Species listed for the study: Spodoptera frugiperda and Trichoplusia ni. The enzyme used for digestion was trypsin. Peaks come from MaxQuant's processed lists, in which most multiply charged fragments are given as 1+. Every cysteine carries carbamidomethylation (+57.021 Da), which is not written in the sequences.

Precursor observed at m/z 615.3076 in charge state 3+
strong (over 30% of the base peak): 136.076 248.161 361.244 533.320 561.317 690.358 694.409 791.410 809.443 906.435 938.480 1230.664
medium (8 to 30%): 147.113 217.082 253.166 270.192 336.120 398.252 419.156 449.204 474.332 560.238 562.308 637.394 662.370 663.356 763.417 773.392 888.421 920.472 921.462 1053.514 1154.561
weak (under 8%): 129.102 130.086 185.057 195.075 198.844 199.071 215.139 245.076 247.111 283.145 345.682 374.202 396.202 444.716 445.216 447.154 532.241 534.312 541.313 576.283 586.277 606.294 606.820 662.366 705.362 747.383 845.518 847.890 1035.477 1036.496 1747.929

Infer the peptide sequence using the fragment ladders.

Precursor record: m/z 615.3076 | charge 3+ | neutral mass 1842.901 Da.

y ladder as read from the C-terminus, with water plus a proton (19.018) as the base:
y1 147.113: +128.095 = K
y2 248.161: +101.048 = T
y3 361.244: +113.083 = L/I
y4 474.332: +113.088 = L/I
y5 637.394: +163.062 = Y
y6 694.409: +57.015 = G
y7 809.443: +115.034 = tentatively D
y8 938.480: +129.037 = E
y9 1053.514: +115.034 = D
y10 1154.561: +101.047 = T
Interval from the last y ion to the full peptide (MH+): 689.35 = a gap (residues unknown)

For the b series, read from the N-terminus and start from a proton (1.007):
b2 270.192: +269.185 = perhaps L/I + R (order unknown)
b3 398.252: +128.060 = Q
b4 561.317: +163.065 = Y
b5 690.358: +129.041 = E
b6 791.410: +101.052 = T
b7 906.435: +115.025 = D
b8 1035.477: +129.042 = E

That gives {269.185}QYETDE{115.034}GYLLTK; these steps do not settle the rest. Leu and Ile weigh the same, so both are written L.

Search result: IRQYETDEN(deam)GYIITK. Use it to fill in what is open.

269.185 = IR (calculated 269.185)
115.034 = N(deam) (calculated 115.027)
Calculated mass 1842.900 Da; observed 1842.901 Da.

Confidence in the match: 0.99
Annotation: 147.113 (y1+); 248.161 (y2+); 361.244 (y3+); 474.332 (y4+); 637.394 (y5+); 694.409 (y6+); 809.443 (y7+); 938.480 (y8+); 1053.514 (y9+); 1154.561 (y10+); 270.192 (b2+); 398.252 (b3+); 561.317 (b4+); 690.358 (b5+); 345.682 (b5++); 791.410 (b6+); 396.202 (b6++); 906.435 (b7+); 1035.477 (b8+); 129.102 (y1-H2O+); 130.086 (y1-NH3+); 920.472 (y8-H2O+); 921.462 (y8-NH3+); 1036.496 (y9-NH3+); 253.166 (b2-NH3+); 773.392 (b6-H2O+); 888.421 (b7-H2O+); 444.716 (b7-H2O++); 533.320 (a4+); 662.366 (a5+); 763.417 (a6+); 199.071 (internal TD-H2O); 215.139 (internal IT); 217.082 (internal TD); 245.076 (internal DE); 336.120 (internal N(deam)GY); 449.204 (internal N(deam)GYI); 136.076 (imm(Y))